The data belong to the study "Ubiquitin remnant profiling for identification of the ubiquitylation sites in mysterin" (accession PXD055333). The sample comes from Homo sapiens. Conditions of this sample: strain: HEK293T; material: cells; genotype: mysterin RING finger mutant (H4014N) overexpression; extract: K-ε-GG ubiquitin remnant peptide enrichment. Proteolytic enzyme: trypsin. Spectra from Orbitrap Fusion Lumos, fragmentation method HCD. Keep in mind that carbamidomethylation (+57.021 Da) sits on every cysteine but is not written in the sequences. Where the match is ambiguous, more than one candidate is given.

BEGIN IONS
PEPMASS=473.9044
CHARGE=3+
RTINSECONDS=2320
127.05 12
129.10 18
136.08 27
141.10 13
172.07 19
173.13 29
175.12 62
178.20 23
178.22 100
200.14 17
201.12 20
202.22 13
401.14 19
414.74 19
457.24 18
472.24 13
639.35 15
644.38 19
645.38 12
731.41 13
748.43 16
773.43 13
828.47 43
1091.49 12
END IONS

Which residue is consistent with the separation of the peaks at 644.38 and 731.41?
The match is serine (S): gap 87.03, residue mass 87.03.

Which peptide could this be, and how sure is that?
GNEYQPSNIK[+114.0429]R, probability 99%

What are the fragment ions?
y(1) 175.12; y(6) 828.47; Imm-Y 136.08; y(6)++ 414.74; y(4) 644.38; b(2) 172.07; y(5) 731.41

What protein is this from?
Large ribosomal subunit protein bL34m (MRPL34, Q9BQ48), residues 50 to 60.

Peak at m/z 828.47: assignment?
m/z 828.47: y(6), the last 6 residues (PSNIKR), charge 1+.

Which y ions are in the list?
y1, y4, y5 and y6.

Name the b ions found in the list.
b2.